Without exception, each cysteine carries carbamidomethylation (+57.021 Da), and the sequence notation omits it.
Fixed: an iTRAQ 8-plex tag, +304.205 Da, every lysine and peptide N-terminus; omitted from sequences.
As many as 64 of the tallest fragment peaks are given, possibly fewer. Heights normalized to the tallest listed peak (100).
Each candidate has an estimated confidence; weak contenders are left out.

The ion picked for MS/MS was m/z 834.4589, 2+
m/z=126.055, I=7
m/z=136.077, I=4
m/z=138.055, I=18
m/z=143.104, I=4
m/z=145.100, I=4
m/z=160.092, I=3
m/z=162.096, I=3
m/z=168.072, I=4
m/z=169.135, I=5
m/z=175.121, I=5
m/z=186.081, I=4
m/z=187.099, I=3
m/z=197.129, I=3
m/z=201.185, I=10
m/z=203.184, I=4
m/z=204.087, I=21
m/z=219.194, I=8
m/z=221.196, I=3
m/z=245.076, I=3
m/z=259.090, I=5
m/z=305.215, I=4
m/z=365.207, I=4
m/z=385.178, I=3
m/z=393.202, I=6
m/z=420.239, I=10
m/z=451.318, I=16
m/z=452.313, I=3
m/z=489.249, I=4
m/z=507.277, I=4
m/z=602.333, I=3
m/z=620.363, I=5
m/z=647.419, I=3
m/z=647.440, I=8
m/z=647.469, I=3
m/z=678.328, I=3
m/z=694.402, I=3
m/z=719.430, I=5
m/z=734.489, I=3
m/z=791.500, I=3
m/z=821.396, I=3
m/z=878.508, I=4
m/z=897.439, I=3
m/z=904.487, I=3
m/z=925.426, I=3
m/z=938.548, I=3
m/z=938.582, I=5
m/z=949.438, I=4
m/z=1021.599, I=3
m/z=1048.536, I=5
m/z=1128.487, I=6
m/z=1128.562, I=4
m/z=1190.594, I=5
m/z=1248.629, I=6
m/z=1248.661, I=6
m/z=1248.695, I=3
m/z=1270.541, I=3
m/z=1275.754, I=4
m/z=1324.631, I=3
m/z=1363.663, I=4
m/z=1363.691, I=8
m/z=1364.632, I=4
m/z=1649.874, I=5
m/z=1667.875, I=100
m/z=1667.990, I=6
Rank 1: DSIVQGFQWGAR - 90%
PTMs: only the fixed ones
Molecular formula: C68[13C]7H114N21[15N]O21
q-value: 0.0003
Measured neutral mass: 1666.903 Da
Stretches of unproven order: F7-Q8, W9-A11
Ions assigned:
mz,ion
175.121,y(1)
305.215,whole tag
420.239,b(1)
489.249,y(4)
507.277,b(2)
620.363,b(3)
719.430,b(4)
821.396,y(7)
904.487,b(6)
1048.536,y(9)
1248.661,y(11)

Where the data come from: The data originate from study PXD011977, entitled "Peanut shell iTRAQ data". Origin (species): Arachis hypogaea. The sample: run type: fraction series; material: shell; extract: high-pH reversed-phase peptide fraction; itraq channels: mixed treatment conditions. Peptides were produced with trypsin as the protease. The instrument was TripleTOF 5600.